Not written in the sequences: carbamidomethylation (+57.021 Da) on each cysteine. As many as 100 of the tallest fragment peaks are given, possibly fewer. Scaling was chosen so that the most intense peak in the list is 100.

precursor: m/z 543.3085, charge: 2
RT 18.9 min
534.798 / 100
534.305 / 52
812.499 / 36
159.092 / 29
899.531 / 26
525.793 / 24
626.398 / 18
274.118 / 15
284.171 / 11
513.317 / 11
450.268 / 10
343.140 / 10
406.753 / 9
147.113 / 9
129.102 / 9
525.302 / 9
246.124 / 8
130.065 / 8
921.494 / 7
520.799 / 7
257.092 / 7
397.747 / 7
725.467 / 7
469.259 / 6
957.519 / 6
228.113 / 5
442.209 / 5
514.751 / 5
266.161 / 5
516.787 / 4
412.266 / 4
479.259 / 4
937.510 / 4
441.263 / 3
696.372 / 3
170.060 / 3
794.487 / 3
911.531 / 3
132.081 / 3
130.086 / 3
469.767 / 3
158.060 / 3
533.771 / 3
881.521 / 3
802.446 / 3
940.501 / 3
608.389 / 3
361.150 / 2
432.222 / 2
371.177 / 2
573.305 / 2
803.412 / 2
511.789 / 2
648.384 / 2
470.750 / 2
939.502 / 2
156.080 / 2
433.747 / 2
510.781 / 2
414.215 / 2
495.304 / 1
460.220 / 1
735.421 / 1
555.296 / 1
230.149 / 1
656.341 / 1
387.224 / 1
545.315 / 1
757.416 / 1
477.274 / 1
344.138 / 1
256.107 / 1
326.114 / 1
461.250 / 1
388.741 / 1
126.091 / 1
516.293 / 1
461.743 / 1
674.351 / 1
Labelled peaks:
* 147.113 = y1
* 284.171 = y2
* 412.266 = y3
* 513.317 = y4
* 626.398 = y5
* 725.467 = y6
* 812.499 = y7
* 406.753 = y7^2+
* 899.531 = y8
* 450.268 = y8^2+
* 274.118 = b2
* 361.150 = b3
* 460.220 = b4
* 573.305 = b5
* 674.351 = b6
* 802.446 = b7
* 939.502 = b8
* 129.102 = y1-H2O
* 130.086 = y1-NH3
* 266.161 = y2-H2O
* 495.304 = y4-H2O
* 608.389 = y5-H2O
* 794.487 = y7-H2O
* 397.747 = y7-H2O^2+
* 881.521 = y8-H2O
* 441.263 = y8-H2O^2+
* 256.107 = b2-H2O
* 343.140 = b3-H2O
* 442.209 = b4-H2O
* 555.296 = b5-H2O
* 656.341 = b6-H2O
* 921.494 = b8-H2O
* 461.250 = b8-H2O^2+
* 461.743 = b8-NH3^2+
* 246.124 = a2
* 432.222 = a4
* 534.305 = prec-H2O^2+
* 534.798 = prec-NH3^2+
* 230.149 = internal-TK
* 387.224 = internal-SSVL
* 159.092 = W immonium
Likeliest peptide: WSSVLTKHK
How sure: confident, 99%
Not ruled out: nothing close
Mods: none; Monoisotopic mass: 1084.6029 Da; Precursor mass error: -0.4 ppm; Intensity explained: 75%; Measured neutral mass: 1084.602 Da; Order taken from the database: none

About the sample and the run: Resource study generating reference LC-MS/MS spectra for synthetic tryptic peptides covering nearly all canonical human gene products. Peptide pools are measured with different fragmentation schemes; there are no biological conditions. Experimental condition: run type: standard. The fragments were produced by HCD. Material: synthetic peptides.